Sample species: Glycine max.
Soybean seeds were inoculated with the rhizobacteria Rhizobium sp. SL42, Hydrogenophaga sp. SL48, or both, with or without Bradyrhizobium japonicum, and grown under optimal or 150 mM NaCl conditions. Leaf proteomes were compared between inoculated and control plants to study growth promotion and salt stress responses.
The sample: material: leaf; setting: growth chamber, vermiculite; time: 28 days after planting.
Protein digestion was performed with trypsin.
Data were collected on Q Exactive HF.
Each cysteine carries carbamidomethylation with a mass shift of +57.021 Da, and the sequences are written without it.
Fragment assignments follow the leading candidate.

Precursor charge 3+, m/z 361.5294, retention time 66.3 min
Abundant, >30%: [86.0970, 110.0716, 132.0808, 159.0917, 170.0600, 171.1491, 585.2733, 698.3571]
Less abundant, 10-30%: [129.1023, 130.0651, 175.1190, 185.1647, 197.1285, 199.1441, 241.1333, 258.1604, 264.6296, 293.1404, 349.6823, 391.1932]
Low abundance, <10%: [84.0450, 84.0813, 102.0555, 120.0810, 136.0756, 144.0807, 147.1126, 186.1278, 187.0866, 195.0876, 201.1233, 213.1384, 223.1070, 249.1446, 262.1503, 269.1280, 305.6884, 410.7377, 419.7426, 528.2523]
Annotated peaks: 175.1190 [y1 +R]; 391.1932 [y3 +SE]; 528.2523 [y4 +H]; 264.6296 [y4++]; 585.2733 [y5 +G]; 293.1404 [y5++]; 698.3571 [y6 +L]; 349.6823 [y6++]; 258.1604 [a2]; 171.1491 [int VV-CO]; 195.0876 [int GH]; 199.1441 [int VV]; 84.0450 [E-H2O immonium]; 86.0970 [L/I immonium]; 102.0555 [E immonium]; 110.0716 [H immonium]; 159.0917 [W immonium]
Candidate: WVVLGHSER
Estimated confidence: 99%
Other candidates: none in contention
Elemental formula: C49H75N15O13 | Theoretical neutral mass: 1081.5669 Da | Precursor mass error: -0.5 ppm | Matched intensity: 59% | Backbone bonds with an ion: 5 of 8 | Measured neutral mass: 1081.566 Da | Residues the ladder does not order: W1-V3, S7-E8